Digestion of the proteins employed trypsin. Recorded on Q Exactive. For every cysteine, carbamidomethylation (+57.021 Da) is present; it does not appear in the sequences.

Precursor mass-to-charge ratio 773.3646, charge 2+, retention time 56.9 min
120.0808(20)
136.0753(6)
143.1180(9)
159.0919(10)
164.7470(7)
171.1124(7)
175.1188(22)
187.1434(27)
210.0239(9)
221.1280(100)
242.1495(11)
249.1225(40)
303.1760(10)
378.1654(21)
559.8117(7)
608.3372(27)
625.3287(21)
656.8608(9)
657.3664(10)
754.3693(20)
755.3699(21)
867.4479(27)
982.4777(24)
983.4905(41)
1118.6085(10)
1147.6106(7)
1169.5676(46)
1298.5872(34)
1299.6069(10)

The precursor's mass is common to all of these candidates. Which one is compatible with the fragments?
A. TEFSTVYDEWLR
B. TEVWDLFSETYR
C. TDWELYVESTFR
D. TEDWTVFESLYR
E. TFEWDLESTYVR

Answer: E

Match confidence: 99%
Fragment ions: 120.0808 Imm-F | 136.0753 Imm-Y | 159.0919 Imm-W | 175.1188 y1 | 221.1280 a2 | 249.1225 b2 | 378.1654 b3 | 625.3287 y5 | 754.3693 y6 | 867.4479 y7 | 982.4777 y8